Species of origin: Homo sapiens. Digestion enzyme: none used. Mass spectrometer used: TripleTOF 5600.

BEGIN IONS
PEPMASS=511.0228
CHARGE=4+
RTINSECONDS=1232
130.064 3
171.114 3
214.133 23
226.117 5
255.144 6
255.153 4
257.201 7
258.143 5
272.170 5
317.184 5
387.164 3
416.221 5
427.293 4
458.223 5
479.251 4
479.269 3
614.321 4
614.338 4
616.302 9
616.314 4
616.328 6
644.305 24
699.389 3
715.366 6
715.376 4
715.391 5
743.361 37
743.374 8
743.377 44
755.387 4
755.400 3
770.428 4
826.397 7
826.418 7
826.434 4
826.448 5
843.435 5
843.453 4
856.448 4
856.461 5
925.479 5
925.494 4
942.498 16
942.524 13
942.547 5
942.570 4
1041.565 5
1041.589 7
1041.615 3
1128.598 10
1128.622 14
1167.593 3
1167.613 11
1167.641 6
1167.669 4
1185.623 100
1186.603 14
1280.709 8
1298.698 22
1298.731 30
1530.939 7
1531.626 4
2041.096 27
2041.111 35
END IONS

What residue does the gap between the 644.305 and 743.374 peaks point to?
gap=99.069; residue=valine (V); residue mass=99.068

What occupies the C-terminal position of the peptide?
R (arginine).

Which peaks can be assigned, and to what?
272.17 [y2]; 416.22 [y4]; 616.30 [y6]; 843.44 [y8]; 942.52 [y9]; 1041.59 [y10]; 1128.62 [y11]; 1185.62 [y12]; 1298.73 [y13]; 699.39 [y14++]; 258.14 [b2]; 458.22 [b4]; 644.31 [b5]; 743.37 [b6]; 856.46 [b7]; 255.14 [y2-NH3]; 755.39 [y7-NH3]; 826.42 [y8-NH3]; 925.48 [y9-NH3]; 1167.61 [y12-H2O]; 1280.71 [y13-H2O]; 715.38 [a6]; 171.11 [internal-IG]; 387.16 [internal-EAW]

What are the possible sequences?
KEEAWVIGSVVARAEGSPR
Reliability: very high, 99%